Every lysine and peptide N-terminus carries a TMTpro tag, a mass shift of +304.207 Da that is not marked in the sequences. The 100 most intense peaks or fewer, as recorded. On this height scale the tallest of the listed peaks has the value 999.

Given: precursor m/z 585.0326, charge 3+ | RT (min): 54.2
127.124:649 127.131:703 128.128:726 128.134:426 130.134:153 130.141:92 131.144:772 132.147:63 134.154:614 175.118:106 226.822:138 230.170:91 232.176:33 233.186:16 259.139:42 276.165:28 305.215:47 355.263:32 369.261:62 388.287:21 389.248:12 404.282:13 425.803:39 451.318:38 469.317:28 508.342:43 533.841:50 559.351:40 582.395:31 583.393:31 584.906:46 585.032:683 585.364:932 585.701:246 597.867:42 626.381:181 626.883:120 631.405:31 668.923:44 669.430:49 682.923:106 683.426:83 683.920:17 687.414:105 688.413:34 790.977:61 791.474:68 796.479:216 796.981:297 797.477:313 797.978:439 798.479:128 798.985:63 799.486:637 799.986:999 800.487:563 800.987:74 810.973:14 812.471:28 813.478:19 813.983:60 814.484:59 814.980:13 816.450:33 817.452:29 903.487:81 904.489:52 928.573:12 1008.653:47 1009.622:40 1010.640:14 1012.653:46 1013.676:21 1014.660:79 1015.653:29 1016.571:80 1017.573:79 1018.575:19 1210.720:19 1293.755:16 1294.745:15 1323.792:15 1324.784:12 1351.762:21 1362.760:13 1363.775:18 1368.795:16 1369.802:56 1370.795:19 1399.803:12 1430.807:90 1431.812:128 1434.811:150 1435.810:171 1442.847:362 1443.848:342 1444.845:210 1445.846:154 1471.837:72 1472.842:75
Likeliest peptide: KLSEQGLITR
Match probability: 0.99
Formula: C65[13C]14H139N17[15N]4O22 | Explained intensity: 52% | Bond coverage: 9 of 9 | Stretches of unproven order: none
Identified fragments:
  127.124 tag reporter
  127.131 tag reporter
  128.128 tag reporter
  128.134 tag reporter
  130.134 tag reporter
  130.141 tag reporter
  131.144 tag reporter
  132.147 tag reporter
  134.154 tag reporter
  175.118 y1
  259.139 y2-NH3
  276.165 y2
  305.215 tag ion
  369.261 b1^2+
  389.248 y3
  425.803 b2^2+
  469.317 b3^2+
  533.841 b4^2+
  559.351 y5
  585.032 p^3+
  585.364 p^3+ M+1
  585.701 p^3+ M+2
  597.867 b5^2+
  626.381 b6^2+
  626.883 b6^2+ M+1
  682.923 b7^2+
  683.426 b7^2+ M+1
  687.414 y6
  688.413 y6 M+1
  816.450 y7
  817.452 y7 M+1
  903.487 y8
  904.489 y8 M+1
  1016.571 y9
  1017.573 y9 M+1
  1018.575 y9 M+2

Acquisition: The proteins were cleaved with trypsin. Spectra were acquired on Orbitrap Fusion Lumos.